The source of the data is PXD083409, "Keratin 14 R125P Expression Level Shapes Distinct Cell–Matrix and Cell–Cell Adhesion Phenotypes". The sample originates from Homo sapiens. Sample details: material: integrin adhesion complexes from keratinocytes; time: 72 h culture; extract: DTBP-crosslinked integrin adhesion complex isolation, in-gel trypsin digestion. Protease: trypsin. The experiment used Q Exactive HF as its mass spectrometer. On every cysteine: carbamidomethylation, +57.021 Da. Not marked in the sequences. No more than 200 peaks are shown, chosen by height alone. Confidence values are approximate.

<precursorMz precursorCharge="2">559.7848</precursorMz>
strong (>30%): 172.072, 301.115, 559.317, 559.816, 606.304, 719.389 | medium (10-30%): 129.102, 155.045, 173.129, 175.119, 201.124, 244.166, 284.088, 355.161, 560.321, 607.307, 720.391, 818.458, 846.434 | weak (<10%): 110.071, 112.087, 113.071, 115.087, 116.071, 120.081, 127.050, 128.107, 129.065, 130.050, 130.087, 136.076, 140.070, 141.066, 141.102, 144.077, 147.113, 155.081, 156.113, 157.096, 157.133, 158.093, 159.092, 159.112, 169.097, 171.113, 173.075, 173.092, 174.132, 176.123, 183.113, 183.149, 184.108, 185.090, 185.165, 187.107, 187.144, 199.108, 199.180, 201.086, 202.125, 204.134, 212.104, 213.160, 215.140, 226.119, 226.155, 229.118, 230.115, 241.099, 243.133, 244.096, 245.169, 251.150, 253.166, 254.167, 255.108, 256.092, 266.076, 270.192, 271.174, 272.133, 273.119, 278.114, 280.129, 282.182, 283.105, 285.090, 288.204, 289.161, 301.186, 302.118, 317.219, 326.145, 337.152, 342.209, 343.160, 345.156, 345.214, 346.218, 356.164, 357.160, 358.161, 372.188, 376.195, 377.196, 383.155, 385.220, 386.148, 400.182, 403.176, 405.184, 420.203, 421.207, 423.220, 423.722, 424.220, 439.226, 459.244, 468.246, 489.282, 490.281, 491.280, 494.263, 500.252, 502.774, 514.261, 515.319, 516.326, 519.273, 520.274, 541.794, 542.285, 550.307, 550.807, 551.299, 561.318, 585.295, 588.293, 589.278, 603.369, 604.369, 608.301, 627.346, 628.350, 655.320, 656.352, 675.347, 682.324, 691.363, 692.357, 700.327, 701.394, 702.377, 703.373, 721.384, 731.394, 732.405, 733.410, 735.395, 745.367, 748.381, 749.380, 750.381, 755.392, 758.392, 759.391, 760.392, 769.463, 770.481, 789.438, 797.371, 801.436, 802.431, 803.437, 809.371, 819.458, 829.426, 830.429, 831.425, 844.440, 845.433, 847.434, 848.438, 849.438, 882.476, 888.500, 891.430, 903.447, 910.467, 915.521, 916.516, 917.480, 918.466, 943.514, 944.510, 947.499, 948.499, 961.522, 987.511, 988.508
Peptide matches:
1. GNEVISVMNR 0.99
Mods: none | Chemical formula: C45H79N15O16S | Mass error: +0.0 ppm | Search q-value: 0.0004 | Measured neutral mass: 1117.555 Da | Order not shown by the fragments: G1-N2
Interpreted peaks: 112.087 (R-NH3 immonium), 144.077 (a2), 155.045 (b2-NH3), 158.093 (y1-NH3), 159.112 (int(SV-CO)), 169.097 (int(SV-H2O)), 172.072 (b2), 173.075 (b2 M+1), 173.129 (int(IS-CO)), 174.132 (int(IS-CO) M+1), 175.119 (y1), 176.123 (y1 M+1), 183.113 (int(IS-H2O)), 185.165 (int(VI-CO)), 187.107 (int(SV)), 201.124 (int(IS)), 202.125 (int(IS) M+1), 213.160 (int(VI)), 229.118 (int(EV)), 272.133 (y2-NH3), 273.119 (a3), 283.105 (b3-H2O), 284.088 (b3-NH3), 285.090 (b3-NH3 M+1), 289.161 (y2), 301.115 (b3), 302.118 (b3 M+1), 343.160 (int(NEV)), 372.188 (a4), 383.155 (b4-NH3), 400.182 (b4), 403.176 (y3-NH3), 420.203 (y3), 421.207 (y3 M+1), 519.273 (y4), 520.274 (y4 M+1), 588.293 (y5-H2O), 589.278 (y5-NH3), 606.304 (y5), 607.307 (y5 M+1), 719.389 (y6), 720.391 (y6 M+1), 801.436 (y7-NH3), 818.458 (y7), 819.458 (y7 M+1), 947.499 (y8), 948.499 (y8 M+1)